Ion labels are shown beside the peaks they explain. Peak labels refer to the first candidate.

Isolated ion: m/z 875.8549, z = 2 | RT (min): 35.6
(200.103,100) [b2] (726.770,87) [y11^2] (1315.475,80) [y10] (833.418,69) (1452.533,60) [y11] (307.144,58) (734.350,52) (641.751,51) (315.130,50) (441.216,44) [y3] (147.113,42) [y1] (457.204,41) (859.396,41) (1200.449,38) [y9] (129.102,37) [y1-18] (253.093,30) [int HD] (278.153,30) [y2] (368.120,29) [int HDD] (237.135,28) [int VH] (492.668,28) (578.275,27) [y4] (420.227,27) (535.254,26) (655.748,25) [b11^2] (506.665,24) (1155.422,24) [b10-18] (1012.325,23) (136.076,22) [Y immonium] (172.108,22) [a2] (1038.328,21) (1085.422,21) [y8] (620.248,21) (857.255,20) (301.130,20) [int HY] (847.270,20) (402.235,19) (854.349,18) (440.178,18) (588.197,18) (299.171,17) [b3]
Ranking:
1) [Carbamyl]-GVVHDDMEC[Carbamidomethyl]SHYMK - firm, 99%
Modifications: carbamylation on the N-terminus and carbamidomethylation on C9
Molecular formula: C71H107N21O25S3
Matched intensity: 55%
Protein: Methionine aminopeptidase 2 (METAP2, P50579)
Location: 372-385
Taxon: Homo sapiens
Measured neutral mass: 1749.695 Da

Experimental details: Organism of origin: Homo sapiens. The sample: clinical group: histologically normal; time: adult; material: CD4+ T cells; extract: basic reversed-phase peptide fractionation; method: basic reversed-phase fractionation, LTQ Orbitrap Elite; fraction: 12. Digestion of the proteins employed trypsin. Fragmented by HCD.